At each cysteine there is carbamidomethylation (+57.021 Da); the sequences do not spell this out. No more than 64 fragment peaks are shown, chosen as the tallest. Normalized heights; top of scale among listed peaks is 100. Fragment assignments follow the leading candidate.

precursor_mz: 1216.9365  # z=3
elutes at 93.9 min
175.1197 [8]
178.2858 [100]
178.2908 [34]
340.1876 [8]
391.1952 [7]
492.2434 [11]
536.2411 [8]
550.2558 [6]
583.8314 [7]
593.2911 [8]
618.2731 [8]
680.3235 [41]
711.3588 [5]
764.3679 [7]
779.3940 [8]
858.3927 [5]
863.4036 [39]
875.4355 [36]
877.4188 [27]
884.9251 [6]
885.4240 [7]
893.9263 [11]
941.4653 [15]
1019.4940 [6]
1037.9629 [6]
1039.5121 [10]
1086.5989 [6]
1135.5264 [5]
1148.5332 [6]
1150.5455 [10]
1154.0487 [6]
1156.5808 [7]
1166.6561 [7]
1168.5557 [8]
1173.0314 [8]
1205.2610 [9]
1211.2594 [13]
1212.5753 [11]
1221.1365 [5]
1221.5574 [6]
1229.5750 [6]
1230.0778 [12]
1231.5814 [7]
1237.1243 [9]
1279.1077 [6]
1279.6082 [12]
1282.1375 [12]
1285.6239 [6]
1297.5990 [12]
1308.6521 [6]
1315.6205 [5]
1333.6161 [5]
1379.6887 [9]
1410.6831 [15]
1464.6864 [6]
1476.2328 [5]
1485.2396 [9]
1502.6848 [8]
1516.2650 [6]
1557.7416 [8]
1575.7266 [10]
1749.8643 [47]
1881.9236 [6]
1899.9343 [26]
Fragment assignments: {"y1 +R": 175.1197, "y3 +SE": 391.1952, "y4 +T": 492.2434, "y5 +T": 593.2911, "y6 +S": 680.3235, "y7 +V": 779.3940, "y9 +M[Oxidation]L": 1039.5121, "y10 +E": 1168.5557, "y11 +E": 1297.5990, "y12 +I": 1410.6831, "y15 +PEI": 1749.8643, "y15++": 875.4355, "y28++": 1516.2650, "b5": 618.2731, "b11": 1156.5808, "b12 +E": 1285.6239, "b15 +SNA": 1557.7416, "b18 +QTL": 1899.9343, "y10-H2O": 1150.5455, "b18-H2O": 1881.9236, "parent-NH3+++": 1211.2594, "internal LPE": 340.1876, "internal PEIIEE": 711.3588}
Proposed peptides:
1. TLGCWPLTGAVESNAQTLPEIIEEM[Oxidation]LVSTTSER, probability 90%
Modified residues: oxidation on M25 | Error: +4.9 ppm | Backbone bonds with an ion: 15 of 32 | From protein: Sulfate adenylyltransferase subunit 2 (cysD, Q8X7X4) | Taxon: Escherichia coli | Order not fixed by the main ion series: T1-W5, P6-V11, S13-A15, Q16-L18, P19-I21, M25-L26, S31-E32

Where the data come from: The sample was obtained from Escherichia coli. Sample details: fraction: peptide SEC fraction 5. enzyme=trypsin. The spectra come from Orbitrap Fusion Lumos, and fragmentation was by HCD.